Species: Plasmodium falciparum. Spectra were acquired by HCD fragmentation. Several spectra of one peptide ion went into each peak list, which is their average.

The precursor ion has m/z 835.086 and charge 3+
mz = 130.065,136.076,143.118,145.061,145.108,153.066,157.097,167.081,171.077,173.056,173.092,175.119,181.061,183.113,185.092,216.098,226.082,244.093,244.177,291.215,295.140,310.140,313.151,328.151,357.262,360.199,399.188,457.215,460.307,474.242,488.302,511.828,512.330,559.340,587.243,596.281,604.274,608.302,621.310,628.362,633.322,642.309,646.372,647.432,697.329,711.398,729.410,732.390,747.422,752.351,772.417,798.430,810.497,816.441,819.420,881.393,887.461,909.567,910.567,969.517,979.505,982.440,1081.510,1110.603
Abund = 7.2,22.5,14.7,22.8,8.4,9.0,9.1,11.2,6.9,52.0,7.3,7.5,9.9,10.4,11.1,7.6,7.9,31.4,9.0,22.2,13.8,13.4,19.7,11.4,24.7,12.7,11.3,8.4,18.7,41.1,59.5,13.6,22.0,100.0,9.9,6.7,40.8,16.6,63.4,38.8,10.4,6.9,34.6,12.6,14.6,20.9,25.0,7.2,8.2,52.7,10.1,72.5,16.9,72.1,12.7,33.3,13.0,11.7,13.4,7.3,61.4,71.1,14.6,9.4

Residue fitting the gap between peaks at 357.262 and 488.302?
The separation is 131.040, consistent with methionine (M) at residue mass 131.040.

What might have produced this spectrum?
(itraq4)-VLMASTSYLPSQVTEMFNQGR
Assignment confidence: very high

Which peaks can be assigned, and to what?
{"b4": 559.340, "b7-18": 816.441, "y8": 982.440, "y5": 621.310, "b8-18": 979.505, "b3": 488.302, "y6": 752.351, "y4": 474.242, "b5-18": 628.362, "b5": 646.372, "y7": 881.393, "b6-18": 729.410, "b2": 357.262, "immonium Y": 136.076, "int. PSQ": 313.151, "a3": 460.307, "y9": 1081.510, "y12^2": 697.329, "int. PSQ-18": 295.140, "y3": 360.199, "int. PS-18": 167.081, "int. PS": 185.092, "b9": 1110.603, "int. PS-28": 157.097, "b1": 244.177, "y4-17": 457.215, "cleaved tag": 145.108, "b6": 747.422, "int. SQ": 216.098, "y1": 175.119, "int. PSQVTE": 642.309, "y10-18^2": 596.281}

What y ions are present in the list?
y1, y3, y4, y5, y6, y7, y8, y9 and y12.

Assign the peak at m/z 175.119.
mz=175.119; ion=y1; description=the last residue (R), charge 1+

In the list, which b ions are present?
b1, b2, b3, b4, b5, b6 and b9.